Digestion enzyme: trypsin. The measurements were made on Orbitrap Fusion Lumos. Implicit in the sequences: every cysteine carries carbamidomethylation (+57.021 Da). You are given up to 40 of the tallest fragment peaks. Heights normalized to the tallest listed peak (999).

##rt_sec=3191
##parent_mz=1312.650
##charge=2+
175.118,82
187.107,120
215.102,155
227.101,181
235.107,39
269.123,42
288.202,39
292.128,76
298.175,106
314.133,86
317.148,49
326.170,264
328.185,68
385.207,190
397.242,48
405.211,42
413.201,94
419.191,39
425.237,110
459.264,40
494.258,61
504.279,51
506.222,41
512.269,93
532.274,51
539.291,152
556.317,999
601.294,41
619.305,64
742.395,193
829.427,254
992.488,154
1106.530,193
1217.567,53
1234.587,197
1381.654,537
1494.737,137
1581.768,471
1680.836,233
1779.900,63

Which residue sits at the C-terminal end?
R (arginine).

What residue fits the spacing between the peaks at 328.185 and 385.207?
The gap equals 57.022 and corresponds to glycine (G), which has a residue mass of 57.021.

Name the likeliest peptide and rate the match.
DVIGFSPEVVSIFQNYSWPGNLR
Confidence: 0.99

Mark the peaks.
175.12 -> y1; 288.20 -> y2; 459.26 -> y4; 556.32 -> y5; 742.40 -> y6; 829.43 -> y7; 992.49 -> y8; 1106.53 -> y9; 1234.59 -> y10; 1381.65 -> y11; 1494.74 -> y12; 1581.77 -> y13; 1680.84 -> y14; 1779.90 -> y15; 215.10 -> b2; 328.19 -> b3; 385.21 -> b4; 532.27 -> b5; 619.31 -> b6; 539.29 -> y5-NH3; 1217.57 -> y10-NH3; 601.29 -> b6-H2O; 187.11 -> a2; 504.28 -> a5; 227.10 -> int PE; 235.11 -> int FS; 269.12 -> int PGN; 292.13 -> int GFS; 314.13 -> int SPE; 326.17 -> int PEV; 405.21 -> int IGFS; 413.20 -> int SPEV; 425.24 -> int PEVV; 512.27 -> int PEVVS

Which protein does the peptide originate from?
Two component, sigma54 specific, transcriptional regulator, Fis family (Fjoh_0638, A5FM99), residues 344 to 366.

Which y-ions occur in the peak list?
y1, y2, y4, y5, y6, y7, y8, y9, y10, y11, y12, y13, y14 and y15.

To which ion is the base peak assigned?
Peak m/z 556.317 -> y5: the last 5 residues (PGNLR), charge 1+.

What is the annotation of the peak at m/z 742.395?
The ion y6 gives the peak at m/z 742.395; it corresponds to the last 6 residues (WPGNLR), charge 1+.